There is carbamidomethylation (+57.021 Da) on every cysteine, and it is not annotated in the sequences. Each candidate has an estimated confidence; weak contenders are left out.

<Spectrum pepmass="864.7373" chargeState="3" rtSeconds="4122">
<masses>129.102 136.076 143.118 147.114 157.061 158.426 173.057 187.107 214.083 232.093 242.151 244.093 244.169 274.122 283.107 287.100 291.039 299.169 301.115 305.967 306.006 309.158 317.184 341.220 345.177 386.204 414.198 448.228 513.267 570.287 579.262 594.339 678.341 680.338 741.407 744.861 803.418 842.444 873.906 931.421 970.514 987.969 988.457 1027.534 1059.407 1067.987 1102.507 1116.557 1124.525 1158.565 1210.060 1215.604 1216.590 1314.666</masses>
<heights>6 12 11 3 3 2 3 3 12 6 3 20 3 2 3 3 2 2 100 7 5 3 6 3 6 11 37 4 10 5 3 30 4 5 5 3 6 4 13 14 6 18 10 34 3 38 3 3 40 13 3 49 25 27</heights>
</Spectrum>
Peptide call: SSGILCLDEEESRTPDIQNCLR
Estimated probability: 0.99
Runners-up: none
PTMs: only the fixed ones | Molecular formula: C104H174N32O41S2 | Precursor error: -2.1 ppm | Bond coverage: 11 of 21 | Source protein: Ion-translocating oxidoreductase complex subunit C (rnfC, Q18AZ5) | Taxon: Clostridioides difficile | Precursor neutral mass: 2591.190 Da | Stretches of unproven order: S1-G3, S12-R13, T14-D16, I17-N19, C20-R22
Fragment annotation: 448.23 -> y3 +CLR, 803.42 -> y6 +IQN, 1116.56 -> y9 +TPD, 680.34 -> y11 2+ +SR, 744.86 -> y12 2+ +E, 873.91 -> y14 2+ +EE, 931.42 -> y15 2+ +D, 987.97 -> y16 2+ +L, 1067.99 -> y17 2+ +C, 1124.53 -> y18 2+ +L, 232.09 -> b3 +SSG, 345.18 -> b4 +I, 157.06 -> b2-H2O, 214.08 -> b3-H2O, 317.18 -> a4

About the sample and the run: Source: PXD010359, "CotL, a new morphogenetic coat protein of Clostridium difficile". Species sampled: Clostridioides difficile 630. Protease used: trypsin. Acquisition: HCD on Q Exactive HF.